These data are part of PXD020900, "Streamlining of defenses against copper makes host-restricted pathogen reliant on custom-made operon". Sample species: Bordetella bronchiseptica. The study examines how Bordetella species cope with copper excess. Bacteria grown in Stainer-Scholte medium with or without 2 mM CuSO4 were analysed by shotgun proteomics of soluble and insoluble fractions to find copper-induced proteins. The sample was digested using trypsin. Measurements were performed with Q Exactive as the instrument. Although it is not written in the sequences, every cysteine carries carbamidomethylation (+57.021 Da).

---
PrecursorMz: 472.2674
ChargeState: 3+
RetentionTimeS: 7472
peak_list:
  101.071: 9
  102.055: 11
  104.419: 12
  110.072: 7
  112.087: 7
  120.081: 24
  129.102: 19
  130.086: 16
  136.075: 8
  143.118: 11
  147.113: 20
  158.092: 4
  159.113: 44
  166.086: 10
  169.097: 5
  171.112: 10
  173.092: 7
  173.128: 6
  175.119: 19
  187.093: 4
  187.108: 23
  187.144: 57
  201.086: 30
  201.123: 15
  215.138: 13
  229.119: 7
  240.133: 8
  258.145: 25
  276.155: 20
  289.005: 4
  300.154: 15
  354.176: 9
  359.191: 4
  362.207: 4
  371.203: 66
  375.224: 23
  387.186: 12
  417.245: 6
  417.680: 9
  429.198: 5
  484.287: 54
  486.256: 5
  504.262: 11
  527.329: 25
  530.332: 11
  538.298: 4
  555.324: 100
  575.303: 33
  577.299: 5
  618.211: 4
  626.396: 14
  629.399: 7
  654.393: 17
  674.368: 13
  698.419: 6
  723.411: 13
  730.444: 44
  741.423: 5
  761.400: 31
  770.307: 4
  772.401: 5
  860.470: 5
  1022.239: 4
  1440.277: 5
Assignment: RVDLAVSVAEVEK
Match confidence: 0.99
Not ruled out: n/a
Modifications: none | Elemental formula: C61H107N17O21 | Error: -1.7 ppm | Share of listed intensity explained: 73% | Backbone bonds with an ion: 10 of 12 | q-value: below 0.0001
Marked peaks:
* 102.06 = imm E
* 112.09 = imm R-NH3
* 120.08 = b2-NH3^2
* 129.10 = y1-H2O
* 130.09 = y1-NH3
* 143.12 = AV-CO internal
* 147.11 = y1
* 159.11 = VS-CO internal
* 169.10 = VS-H2O internal
* 171.11 = AV internal
* 173.09 = AE-CO internal
* 187.11 = VS internal
* 201.09 = AE internal
* 201.12 = DL-CO internal
* 229.12 = DL internal
* 258.15 = y2-H2O
* 276.16 = y2
* 300.15 = DLA internal
* 354.18 = b3-NH3
* 362.21 = b7-H2O^2
* 371.20 = b3
* 375.22 = y3
* 387.19 = SVAE internal
* 429.20 = AEVE internal
* 484.29 = b4
* 486.26 = y4-H2O
* 504.26 = y4
* 527.33 = a5
* 538.30 = b5-NH3
* 555.32 = b5
* 575.30 = y5
* 626.40 = a6
* 654.39 = b6
* 674.37 = y6
* 723.41 = b7-H2O
* 741.42 = b7
* 761.40 = y7
* 860.47 = y8